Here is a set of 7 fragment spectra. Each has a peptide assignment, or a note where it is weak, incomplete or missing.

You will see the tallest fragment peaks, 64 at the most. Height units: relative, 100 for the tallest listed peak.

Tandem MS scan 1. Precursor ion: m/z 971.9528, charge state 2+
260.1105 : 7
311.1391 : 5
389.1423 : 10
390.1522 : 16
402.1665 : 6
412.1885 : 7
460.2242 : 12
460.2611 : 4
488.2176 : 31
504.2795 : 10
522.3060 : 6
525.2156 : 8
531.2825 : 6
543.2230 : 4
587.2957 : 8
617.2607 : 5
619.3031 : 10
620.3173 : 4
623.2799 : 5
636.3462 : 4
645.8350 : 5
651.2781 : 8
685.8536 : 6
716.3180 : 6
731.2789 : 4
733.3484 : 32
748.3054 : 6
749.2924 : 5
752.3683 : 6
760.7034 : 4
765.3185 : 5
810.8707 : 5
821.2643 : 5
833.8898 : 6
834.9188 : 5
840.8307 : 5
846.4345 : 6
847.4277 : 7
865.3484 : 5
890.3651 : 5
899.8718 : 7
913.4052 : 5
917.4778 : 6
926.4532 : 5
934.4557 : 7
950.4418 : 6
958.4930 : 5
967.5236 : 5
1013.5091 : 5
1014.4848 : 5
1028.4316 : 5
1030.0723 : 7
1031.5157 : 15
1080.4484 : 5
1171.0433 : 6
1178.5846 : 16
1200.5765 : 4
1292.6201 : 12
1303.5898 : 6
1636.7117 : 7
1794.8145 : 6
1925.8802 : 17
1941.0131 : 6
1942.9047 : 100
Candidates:
1) MQEVYNFNAINN(deam)SEIR	probable
Fragment ions:
m/z 1942.9047: prec
m/z 733.3484: y6
m/z 488.2176: b4
m/z 1178.5846: y10
m/z 1031.5157: y9
m/z 1292.6201: y11
m/z 460.2242: a4
m/z 619.3031: y5
m/z 504.2795: y4
m/z 389.1423: b3
m/z 651.2781: b5
m/z 260.1105: b2
m/z 1794.8145: y15-17
m/z 748.3054: b6-17
m/z 716.3180: y6-17
m/z 846.4345: y7
m/z 833.8898: y14-17^2
m/z 917.4778: y8
m/z 765.3185: b6
m/z 1013.5091: y9-18
m/z 1080.4484: b9-17
m/z 1014.4848: y9-17

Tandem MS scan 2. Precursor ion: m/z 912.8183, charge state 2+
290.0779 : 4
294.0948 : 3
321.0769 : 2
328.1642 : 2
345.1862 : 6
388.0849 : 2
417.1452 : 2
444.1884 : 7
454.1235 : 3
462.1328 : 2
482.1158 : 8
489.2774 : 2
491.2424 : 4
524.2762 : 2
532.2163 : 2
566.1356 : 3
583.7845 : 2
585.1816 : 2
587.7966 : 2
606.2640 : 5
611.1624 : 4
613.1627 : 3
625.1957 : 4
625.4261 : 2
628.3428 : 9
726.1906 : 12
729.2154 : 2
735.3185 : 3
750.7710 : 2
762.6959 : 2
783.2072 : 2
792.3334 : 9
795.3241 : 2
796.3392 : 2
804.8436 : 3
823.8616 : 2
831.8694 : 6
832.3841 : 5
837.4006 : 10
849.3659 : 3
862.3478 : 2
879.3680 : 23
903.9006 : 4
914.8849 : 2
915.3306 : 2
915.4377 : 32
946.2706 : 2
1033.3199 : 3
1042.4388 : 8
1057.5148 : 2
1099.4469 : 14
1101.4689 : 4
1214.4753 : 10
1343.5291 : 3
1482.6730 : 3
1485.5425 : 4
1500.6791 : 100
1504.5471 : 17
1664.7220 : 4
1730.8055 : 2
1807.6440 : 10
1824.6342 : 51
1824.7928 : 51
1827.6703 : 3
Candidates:
1) C(cys)VC(cam)EDGYSGEDC(cam)GVR	probable
Fragment ions:
m/z 1824.6342: prec
m/z 879.3680: y8
m/z 1099.4469: y10
m/z 726.1906: b5
m/z 1214.4753: y11
m/z 792.3334: y7
m/z 482.1158: b3
m/z 1042.4388: y9
m/z 606.2640: y5
m/z 611.1624: b4
m/z 491.2424: y4
m/z 1485.5425: y13-18
m/z 1343.5291: y12
m/z 1033.3199: b8
m/z 735.3185: y6
m/z 294.0948: a2
m/z 454.1235: a3
m/z 783.2072: b6
m/z 946.2706: b7
m/z 862.3478: y8-17
m/z 462.1328: int(C(cam)EDG)

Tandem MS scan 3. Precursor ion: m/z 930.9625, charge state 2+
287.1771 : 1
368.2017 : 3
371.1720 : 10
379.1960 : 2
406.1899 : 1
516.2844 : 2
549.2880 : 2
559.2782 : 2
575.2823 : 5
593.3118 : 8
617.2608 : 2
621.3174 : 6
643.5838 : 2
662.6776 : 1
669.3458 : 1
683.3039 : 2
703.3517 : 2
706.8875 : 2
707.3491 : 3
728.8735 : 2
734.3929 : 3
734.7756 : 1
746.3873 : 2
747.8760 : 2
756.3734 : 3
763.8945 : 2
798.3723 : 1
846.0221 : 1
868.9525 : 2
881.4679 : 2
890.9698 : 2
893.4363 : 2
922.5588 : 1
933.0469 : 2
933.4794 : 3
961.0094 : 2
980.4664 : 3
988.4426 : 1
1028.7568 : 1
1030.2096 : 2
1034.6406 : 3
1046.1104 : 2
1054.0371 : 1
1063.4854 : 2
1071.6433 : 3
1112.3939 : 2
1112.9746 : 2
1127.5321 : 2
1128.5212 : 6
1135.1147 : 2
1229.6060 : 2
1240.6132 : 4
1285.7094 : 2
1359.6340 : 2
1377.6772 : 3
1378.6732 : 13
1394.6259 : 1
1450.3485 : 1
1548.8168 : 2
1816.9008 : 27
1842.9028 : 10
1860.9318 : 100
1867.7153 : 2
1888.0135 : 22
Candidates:
1) (+26)-TWGLHLFSWNPSYAR	probable
Fragment ions:
m/z 1860.9318: prec
m/z 371.1720: b3
m/z 593.3118: y5
m/z 621.3174: b5
m/z 1240.6132: y10
m/z 1377.6772: y11
m/z 707.3491: y6
m/z 980.4664: y8
m/z 734.3929: b6
m/z 1127.5321: y9
m/z 893.4363: y7
m/z 881.4679: b7

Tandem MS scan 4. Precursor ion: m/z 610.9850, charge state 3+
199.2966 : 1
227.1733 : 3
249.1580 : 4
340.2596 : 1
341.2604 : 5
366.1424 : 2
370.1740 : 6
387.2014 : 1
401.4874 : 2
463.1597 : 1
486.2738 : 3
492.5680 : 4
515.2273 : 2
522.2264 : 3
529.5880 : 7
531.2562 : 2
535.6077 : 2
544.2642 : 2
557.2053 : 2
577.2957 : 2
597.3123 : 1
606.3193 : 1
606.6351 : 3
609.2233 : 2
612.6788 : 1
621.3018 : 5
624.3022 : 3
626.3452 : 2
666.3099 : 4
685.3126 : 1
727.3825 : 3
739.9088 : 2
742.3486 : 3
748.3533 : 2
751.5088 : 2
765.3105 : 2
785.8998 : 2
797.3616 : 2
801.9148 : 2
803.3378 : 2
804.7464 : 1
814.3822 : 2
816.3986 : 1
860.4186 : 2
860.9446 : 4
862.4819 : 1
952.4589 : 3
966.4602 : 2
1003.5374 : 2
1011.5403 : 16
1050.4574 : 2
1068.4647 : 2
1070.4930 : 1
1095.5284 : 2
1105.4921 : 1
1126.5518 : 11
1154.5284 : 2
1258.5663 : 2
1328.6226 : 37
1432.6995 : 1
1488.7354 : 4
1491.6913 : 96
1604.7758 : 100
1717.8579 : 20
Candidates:
1) LLIYSN(deam)N(deam)QRPSGVPDR	probable
Fragment ions:
m/z 1604.7758: y14
m/z 1491.6913: y13
m/z 1328.6226: y12
m/z 1717.8579: y15
m/z 1011.5403: y9
m/z 1126.5518: y10
m/z 370.1740: y3-17
m/z 621.3018: y11^2
m/z 486.2738: y4
m/z 727.3825: y7
m/z 227.1733: b2
m/z 515.2273: int(N(deam)N(deam)QR)
m/z 387.2014: y3
m/z 340.2596: b3

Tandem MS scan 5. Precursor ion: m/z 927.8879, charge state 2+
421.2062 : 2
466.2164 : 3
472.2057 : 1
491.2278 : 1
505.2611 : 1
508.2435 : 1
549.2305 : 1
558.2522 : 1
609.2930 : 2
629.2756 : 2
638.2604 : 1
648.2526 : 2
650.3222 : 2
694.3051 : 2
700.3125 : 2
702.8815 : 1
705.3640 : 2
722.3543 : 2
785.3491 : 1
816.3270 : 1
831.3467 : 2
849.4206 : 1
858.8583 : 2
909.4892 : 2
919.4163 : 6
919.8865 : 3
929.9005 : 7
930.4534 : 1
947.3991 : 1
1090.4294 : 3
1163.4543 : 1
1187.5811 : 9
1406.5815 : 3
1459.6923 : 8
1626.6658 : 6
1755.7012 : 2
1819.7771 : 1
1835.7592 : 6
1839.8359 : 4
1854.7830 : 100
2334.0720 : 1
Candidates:
1) VEGYSGTAGDSMAYHN(-nh3)GR	outside chance
Fragment ions:
m/z 1626.6658: y16
m/z 1090.4294: y10
m/z 1406.5815: y14
m/z 466.2164: y4
m/z 700.3125: y6
m/z 629.2756: y5
m/z 694.3051: b7
m/z 831.3467: y7
m/z 1755.7012: y17

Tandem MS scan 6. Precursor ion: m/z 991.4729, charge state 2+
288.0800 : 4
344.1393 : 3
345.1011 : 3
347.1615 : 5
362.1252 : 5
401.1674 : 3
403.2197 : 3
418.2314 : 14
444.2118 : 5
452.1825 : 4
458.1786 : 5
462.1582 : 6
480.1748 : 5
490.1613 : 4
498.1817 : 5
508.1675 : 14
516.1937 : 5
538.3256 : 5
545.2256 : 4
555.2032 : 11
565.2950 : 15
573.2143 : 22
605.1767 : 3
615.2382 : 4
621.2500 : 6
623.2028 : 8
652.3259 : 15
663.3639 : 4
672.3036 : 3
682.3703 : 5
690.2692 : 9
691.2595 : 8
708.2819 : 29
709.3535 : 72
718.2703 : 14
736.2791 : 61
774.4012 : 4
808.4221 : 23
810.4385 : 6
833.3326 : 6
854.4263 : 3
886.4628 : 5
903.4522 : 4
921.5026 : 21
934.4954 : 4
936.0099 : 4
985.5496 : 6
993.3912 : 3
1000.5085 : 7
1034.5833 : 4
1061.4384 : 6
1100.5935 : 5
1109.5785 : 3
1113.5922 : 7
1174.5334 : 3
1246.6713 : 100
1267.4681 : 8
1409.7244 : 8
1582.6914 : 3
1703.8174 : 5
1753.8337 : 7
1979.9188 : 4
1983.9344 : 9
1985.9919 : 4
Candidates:
1) DLDGN(deam)GYPDLIVGSFGVDK	secure
Fragment ions:
m/z 1246.6713: y12
m/z 709.3535: y7
m/z 736.2791: b7
m/z 708.2819: a7
m/z 808.4221: y8
m/z 573.2143: b6
m/z 921.5026: y9
m/z 652.3259: y6
m/z 565.2950: y5
m/z 418.2314: y4
m/z 718.2703: b7-18
m/z 555.2032: b6-18
m/z 1409.7244: y13
m/z 1753.8337: y17
m/z 1061.4384: b10
m/z 833.3326: b8
m/z 498.1817: b5-18
m/z 516.1937: b5
m/z 538.3256: int(PDLIV)
m/z 1034.5833: y10
m/z 401.1674: b4
m/z 344.1393: b3
m/z 1174.5334: b11

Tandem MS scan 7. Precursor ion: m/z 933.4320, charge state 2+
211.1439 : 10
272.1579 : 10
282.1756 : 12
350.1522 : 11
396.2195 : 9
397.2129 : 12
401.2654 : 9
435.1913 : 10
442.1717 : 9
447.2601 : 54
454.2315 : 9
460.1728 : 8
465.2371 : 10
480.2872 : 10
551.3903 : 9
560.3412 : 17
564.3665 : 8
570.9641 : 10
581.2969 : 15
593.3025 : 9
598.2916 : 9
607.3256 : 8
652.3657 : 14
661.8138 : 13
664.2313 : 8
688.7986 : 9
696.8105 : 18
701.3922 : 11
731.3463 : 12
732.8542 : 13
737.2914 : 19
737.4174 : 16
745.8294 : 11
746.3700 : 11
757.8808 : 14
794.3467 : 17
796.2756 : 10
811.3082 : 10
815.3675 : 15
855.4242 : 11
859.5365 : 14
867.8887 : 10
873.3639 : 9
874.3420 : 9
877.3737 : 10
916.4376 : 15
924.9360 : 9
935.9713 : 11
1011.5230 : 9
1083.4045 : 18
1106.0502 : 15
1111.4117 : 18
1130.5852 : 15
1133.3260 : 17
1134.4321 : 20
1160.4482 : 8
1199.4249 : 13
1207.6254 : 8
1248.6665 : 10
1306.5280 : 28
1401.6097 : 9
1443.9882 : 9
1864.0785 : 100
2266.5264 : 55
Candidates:
1) GETFSC(cam)MVGHEALPLAF	uncertain
Fragment ions:
m/z 447.2601: y4
m/z 1306.5280: b12
m/z 560.3412: y5
m/z 815.3675: b15^2
m/z 435.1913: b4
m/z 924.9360: prec-17^2
m/z 1401.6097: b13-18
m/z 664.2313: b6-18

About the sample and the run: The origin of the sample is Homo sapiens. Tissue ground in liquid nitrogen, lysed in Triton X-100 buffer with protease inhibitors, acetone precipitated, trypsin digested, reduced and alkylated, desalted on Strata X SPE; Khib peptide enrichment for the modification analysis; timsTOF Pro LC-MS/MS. Digestion enzyme: trypsin. The data come from timsTOF Pro. Charge deconvolution was applied to those fragments whose charge was readable.